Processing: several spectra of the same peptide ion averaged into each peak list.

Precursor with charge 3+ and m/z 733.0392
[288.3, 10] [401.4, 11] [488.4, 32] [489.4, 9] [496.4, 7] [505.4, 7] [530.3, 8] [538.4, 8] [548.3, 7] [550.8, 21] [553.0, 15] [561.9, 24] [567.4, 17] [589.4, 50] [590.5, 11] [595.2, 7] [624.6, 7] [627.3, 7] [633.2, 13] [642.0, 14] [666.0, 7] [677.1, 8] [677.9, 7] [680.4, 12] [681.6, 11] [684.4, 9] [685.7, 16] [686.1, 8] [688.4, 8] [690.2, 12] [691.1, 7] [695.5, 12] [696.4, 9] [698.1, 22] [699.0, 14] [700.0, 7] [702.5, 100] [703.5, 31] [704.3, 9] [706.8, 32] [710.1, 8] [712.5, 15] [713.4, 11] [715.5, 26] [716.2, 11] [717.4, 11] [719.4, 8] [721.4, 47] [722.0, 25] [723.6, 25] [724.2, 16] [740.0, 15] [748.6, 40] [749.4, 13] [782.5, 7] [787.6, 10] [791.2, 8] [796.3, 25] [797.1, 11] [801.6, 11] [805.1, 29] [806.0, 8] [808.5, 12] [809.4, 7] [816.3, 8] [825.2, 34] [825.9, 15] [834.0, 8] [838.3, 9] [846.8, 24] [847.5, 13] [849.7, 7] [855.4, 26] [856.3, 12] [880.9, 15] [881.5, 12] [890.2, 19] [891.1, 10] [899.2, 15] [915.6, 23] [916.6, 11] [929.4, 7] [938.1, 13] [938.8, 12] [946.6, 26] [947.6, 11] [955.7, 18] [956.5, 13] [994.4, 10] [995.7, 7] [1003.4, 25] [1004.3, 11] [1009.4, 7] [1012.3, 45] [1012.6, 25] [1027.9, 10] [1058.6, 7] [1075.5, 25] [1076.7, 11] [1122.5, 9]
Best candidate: ANHDELQSNLC(+57.02)NVLTSIIR (confident, 99%)
Molecular formula: C91H153N29O32S
Calculated monoisotopic mass: 2196.0957 Da
Backbone bonds with an ion: 13 of 18
Protein match: Importin subunit beta-1 (kap95, O13864)
Protein's organism: Schizosaccharomyces pombe
Residues whose order the peaks leave open: A1-H3, D4-L6, S8-N9
Ions assigned: 702.5 y6+; 589.4 y5+; 1012.3 b18++; 748.6 b13++; 488.4 y4+; 703.5 y6+ M+1; 805.1 b14++; 855.4 b15++; 561.9 b10++; 915.6 y8+; 955.7 b17++; 899.2 b16++; 642.0 b11++; 938.1 y16++; 695.5 y12++; 680.4 b6+; 401.4 y3+ or y7++; 801.6 y7+; 916.6 y8+ M+1; 590.5 y5+ M+1; 288.3 y2+; 489.4 y4+ M+1; 1122.5 b10+; 538.4 y9++; 1009.4 b9+; 1058.6 y9-NH3+; 496.4 b9-H2O++; 505.4 b9++

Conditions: This one is from Schizosaccharomyces pombe. The method of fragmentation was CID. The fragment scans are low resolution (about ±0.5 m/z).